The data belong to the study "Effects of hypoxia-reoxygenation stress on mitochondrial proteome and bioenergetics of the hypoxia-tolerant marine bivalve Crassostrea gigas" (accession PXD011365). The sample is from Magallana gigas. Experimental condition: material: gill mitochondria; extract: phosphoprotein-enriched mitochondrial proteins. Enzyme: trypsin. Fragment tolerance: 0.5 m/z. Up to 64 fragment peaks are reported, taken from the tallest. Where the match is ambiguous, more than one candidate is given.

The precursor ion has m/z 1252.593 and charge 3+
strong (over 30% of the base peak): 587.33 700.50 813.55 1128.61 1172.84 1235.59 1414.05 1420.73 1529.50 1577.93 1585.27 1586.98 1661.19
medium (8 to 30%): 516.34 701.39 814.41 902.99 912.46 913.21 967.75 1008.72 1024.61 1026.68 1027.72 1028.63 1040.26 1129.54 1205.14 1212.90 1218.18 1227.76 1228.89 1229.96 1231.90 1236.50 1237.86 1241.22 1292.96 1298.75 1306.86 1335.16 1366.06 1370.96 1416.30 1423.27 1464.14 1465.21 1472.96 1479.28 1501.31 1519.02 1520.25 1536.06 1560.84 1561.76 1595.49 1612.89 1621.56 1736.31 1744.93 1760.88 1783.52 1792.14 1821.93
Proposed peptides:
1. EIYC(cam)HQTC(cam)ATDTNNIQFVFDAVTDVIIANNLR	highly likely, 90%
Molecular formula: C162H251N45O54S2; Calculated monoisotopic mass: 3754.7719 Da; Matched intensity: 41%; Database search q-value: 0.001; Observed mass: 3754.757 Da; Order not fixed by the main ion series: E1-N14, Q16-V18, N29-R32
Assignments: 516.34 [y4], 587.33 [y5], 700.50 [y6], 701.39 [y6 13C], 813.55 [y7], 912.46 [y8], 1024.61 [y18(2+)], 1027.72 [y9], 1028.63 [y9 13C], 1128.61 [y10], 1129.54 [y10 13C], 1227.76 [y11], 1237.86 [y22-H2O(2+)], 1298.75 [y12], 1414.05 [y13], 1560.84 [y14], 1561.76 [y14 13C], 1585.27 [b27(2+)], 1586.98 [y28-H2O(2+)], 1821.93 [b15]